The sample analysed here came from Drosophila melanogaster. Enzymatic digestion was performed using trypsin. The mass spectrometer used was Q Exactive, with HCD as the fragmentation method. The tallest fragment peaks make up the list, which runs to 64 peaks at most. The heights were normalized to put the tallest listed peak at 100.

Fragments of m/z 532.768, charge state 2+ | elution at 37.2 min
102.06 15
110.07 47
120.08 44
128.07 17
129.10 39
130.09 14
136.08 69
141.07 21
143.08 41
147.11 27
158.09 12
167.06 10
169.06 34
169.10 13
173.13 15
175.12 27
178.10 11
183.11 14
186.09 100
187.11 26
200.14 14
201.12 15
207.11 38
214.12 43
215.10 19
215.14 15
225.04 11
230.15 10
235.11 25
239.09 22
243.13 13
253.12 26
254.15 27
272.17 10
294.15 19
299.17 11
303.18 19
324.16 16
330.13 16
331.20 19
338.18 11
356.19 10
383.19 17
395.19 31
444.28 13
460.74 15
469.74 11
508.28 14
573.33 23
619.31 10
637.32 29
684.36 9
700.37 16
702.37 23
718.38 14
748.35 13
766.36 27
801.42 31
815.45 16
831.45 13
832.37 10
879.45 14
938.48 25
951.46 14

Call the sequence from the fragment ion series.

The precursor ion at m/z 532.768 carries charge 2+, so its neutral mass is 1063.521 Da.

y ladder from the C-terminus, baseline water + proton = 19.018:
y1 147.11: +128.09 = K
y2 294.15: +147.04 = M(+15.99)
y3 395.19: +101.04 = T
y4 508.28: +113.09 = L/I
y5 637.32: +129.04 = E
y6 766.36: +129.04 = E
y7 879.45: +113.09 = L/I
Step from the last y ion to MH+: 185.08 = possibly A + N, or G + Q (order not shown)

b-ion ladder, read starting at the N-terminus, from a single proton (1.007):
b2 186.09: +185.08 = possibly A + N, or G + Q (order not shown)
b3 299.17: +113.08 = L/I

Sequence with mass gaps: {185.08}LEELTM(ox)K. Each L may be isoleucine.

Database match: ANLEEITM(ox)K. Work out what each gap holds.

The gap of 185.08 is AN, calculated 185.080.
Peptide mass: 1063.522 Da (calculated).

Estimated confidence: near certain, 99%
Annotation:
- 102.06: imm(E)
- 129.10: y1-H2O
- 130.09: y1-NH3
- 147.11: y1
- 158.09: a2
- 169.06: b2-NH3
- 186.09: b2
- 230.15: y2-CH4SO
- 294.15: y2
- 299.17: b3
- 331.20: y3-CH4SO
- 395.19: y3
- 444.28: y4-CH4SO
- 508.28: y4
- 573.33: y5-CH4SO
- 619.31: y5-H2O
- 637.32: y5
- 702.37: y6-CH4SO
- 748.35: y6-H2O
- 766.36: y6
- 815.45: y7-CH4SO
- 879.45: y7